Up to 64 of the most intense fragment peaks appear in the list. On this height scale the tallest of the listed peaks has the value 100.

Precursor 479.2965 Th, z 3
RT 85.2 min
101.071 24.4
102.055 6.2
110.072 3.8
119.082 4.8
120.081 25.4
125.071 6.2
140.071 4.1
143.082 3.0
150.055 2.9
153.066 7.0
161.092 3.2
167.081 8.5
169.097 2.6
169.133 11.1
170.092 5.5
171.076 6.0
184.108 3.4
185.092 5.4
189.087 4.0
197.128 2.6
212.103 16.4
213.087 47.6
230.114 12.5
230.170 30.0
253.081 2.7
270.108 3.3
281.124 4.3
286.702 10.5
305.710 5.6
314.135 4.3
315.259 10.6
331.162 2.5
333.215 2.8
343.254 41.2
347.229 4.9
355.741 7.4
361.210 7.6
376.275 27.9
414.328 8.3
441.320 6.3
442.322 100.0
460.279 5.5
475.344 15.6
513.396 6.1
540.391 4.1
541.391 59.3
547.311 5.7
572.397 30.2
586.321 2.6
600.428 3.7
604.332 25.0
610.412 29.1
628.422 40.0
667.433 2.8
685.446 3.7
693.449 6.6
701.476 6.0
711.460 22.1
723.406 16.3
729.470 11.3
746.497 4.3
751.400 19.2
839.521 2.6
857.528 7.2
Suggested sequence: (tmt)-MVSGFIPVK(tmt), 0.99
Mods: a TMT 6/10/11-plex tag on the N-terminus and a TMT 6/10/11-plex tag on K9 | Formula: C62[13C]8H116N12[15N]2O15S | Theoretical neutral mass: 1434.8674 Da | Mass error: +0.2 ppm | Share of listed intensity explained: 27% | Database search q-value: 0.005 | Source protein: Pregnancy zone protein (LOC506828, F1MJK3) | Protein's organism: Bos taurus | Measured neutral mass: 1434.868 Da | Residues the ladder does not order: none
Ion assignments: 120.081 is immonium F, 230.170 is cleaved tag, 286.702 is y3++, 333.215 is a1, 361.210 is b1, 376.275 is y1, 460.279 is b2, 475.344 is y2, 547.311 is b3, 572.397 is y3, 586.321 is b4-H2O, 604.332 is b4, 723.406 is a5, 751.400 is b5

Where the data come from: Sampled organism(s): Bos taurus. Sample details: material: serum. The peptides come from proteins digested with trypsin. Note that the instrument was Q Exactive.